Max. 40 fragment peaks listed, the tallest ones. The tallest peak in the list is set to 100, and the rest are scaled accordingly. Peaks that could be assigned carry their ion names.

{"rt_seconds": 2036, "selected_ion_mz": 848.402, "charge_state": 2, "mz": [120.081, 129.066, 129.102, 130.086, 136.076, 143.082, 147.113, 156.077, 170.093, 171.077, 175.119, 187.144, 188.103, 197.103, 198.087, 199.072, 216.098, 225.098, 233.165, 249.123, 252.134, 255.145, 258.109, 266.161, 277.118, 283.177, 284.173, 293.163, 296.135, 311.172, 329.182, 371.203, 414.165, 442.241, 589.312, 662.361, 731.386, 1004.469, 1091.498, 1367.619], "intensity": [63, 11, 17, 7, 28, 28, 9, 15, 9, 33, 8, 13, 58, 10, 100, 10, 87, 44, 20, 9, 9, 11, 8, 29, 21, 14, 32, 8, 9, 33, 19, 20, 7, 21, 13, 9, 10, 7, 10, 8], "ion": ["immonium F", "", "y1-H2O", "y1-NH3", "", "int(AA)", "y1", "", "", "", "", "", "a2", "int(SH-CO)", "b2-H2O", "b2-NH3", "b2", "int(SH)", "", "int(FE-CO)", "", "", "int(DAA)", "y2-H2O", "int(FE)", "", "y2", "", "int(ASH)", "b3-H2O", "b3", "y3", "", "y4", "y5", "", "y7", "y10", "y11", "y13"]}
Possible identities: {"NTIFESGTDAAFASHK": 0.99}
Modified residues: none; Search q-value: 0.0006; Stretches of unproven order: N1-T2, F4-E5, G7-D9

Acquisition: Proteins were proteolysed with trypsin. For these spectra the fragmentation method was HCD.